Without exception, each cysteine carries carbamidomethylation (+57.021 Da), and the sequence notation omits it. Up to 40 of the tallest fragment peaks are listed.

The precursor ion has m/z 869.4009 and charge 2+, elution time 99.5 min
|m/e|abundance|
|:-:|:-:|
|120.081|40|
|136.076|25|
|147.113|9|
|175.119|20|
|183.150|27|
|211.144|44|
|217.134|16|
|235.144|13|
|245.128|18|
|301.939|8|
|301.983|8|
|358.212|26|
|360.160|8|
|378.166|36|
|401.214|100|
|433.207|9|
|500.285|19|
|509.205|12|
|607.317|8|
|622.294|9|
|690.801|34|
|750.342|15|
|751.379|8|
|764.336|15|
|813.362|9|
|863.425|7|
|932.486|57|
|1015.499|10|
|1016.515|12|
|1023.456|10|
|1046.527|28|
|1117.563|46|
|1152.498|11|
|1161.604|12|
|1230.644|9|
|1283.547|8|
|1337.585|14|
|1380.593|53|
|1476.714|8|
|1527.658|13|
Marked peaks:
y3 401.214
y11 1380.593
b2 211.144
Imm-F 120.081
y11++ 690.801
a2 183.150
b3 358.212
Imm-Y 136.076
y1 175.119
int PF 245.128
int PF-CO 217.134
y12++ 764.336
y6 750.342
b11 1337.585
y12 1527.658
y9 1152.498
y8 1023.456
y10 1283.547
y7 863.425
Proposed peptides:
1. LPFPMECLYADPER	0.99
Mods: only the fixed ones | Elemental formula: C78H116N18O23S2 | Share of listed intensity explained: 59% | Bond coverage: 9 of 13 | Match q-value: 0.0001 | Neutral mass: 1736.787 Da | Order taken from the database: L1-P2, Y9-D11, P12-E13

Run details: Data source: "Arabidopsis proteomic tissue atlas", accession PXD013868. This sample is of Arabidopsis thaliana origin. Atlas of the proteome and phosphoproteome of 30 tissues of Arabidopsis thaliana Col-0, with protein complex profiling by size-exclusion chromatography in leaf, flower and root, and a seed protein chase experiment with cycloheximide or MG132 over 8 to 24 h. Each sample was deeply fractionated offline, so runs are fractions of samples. Sample details: strain: Columbia-0; genotype: wild type. Protein digestion was performed with trypsin. Spectra from Q Exactive HF, fragmentation method HCD.